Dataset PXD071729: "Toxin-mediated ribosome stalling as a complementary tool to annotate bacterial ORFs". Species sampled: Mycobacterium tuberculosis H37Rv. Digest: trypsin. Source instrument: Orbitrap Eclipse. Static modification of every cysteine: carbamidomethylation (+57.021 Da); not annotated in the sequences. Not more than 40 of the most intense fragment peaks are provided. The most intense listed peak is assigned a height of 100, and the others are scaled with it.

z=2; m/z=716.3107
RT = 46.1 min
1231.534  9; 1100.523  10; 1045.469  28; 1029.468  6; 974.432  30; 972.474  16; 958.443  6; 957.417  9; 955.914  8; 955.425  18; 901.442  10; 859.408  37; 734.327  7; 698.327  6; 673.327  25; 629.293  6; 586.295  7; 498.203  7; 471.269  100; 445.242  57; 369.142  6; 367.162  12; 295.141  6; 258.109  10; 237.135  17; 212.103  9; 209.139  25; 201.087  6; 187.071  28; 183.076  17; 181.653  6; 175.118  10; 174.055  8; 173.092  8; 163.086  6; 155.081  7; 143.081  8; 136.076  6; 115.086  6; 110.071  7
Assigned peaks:
- 173.092: a2
- 175.118: y1
- 183.076: b2-H2O
- 187.071: GE internal
- 201.087: b2
- 258.109: b3
- 369.142: b4-H2O
- 471.269: y4
- 586.295: y5
- 673.327: y6
- 859.408: y7
- 974.432: y8
- 1045.469: y9
- 1231.534: y11
Top hit: EAGEADWSDPQAR (near certain)
Formula: C59H86N18O24
Share of listed intensity explained: 53%
Bonds covered: 9 of 12
Source protein: Conserved alanine and arginine rich protein (Rv2731, I6XF60)
Neutral mass: 1430.607 Da
Residues the ladder does not order: E1-A2, P10-A12